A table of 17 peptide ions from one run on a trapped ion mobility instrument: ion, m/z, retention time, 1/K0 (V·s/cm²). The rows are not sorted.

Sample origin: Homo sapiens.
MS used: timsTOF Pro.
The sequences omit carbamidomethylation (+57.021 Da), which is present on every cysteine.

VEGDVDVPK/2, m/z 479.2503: 29.3 min, 1/K0 0.809
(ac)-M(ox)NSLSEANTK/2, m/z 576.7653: 29.1 min, 1/K0 0.908
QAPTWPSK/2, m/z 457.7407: 29.1 min, 1/K0 0.783
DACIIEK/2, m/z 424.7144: 27.3 min, 1/K0 0.783
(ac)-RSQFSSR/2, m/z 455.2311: 15.9 min, 1/K0 0.806
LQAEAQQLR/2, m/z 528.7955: 27.0 min, 1/K0 0.854
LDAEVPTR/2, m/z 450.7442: 31.8 min, 1/K0 0.794
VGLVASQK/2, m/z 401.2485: 21.9 min, 1/K0 0.758
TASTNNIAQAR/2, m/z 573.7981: 19.1 min, 1/K0 0.863
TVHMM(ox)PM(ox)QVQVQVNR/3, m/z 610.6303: 37.4 min, 1/K0 0.827
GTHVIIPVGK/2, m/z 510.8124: 33.9 min, 1/K0 0.833
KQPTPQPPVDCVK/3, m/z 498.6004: 29.6 min, 1/K0 0.780
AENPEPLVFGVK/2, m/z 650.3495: 59.3 min, 1/K0 0.945
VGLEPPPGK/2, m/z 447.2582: 30.6 min, 1/K0 0.784
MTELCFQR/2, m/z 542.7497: 43.0 min, 1/K0 0.863
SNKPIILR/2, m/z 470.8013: 23.6 min, 1/K0 0.834
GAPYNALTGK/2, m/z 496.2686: 33.6 min, 1/K0 0.820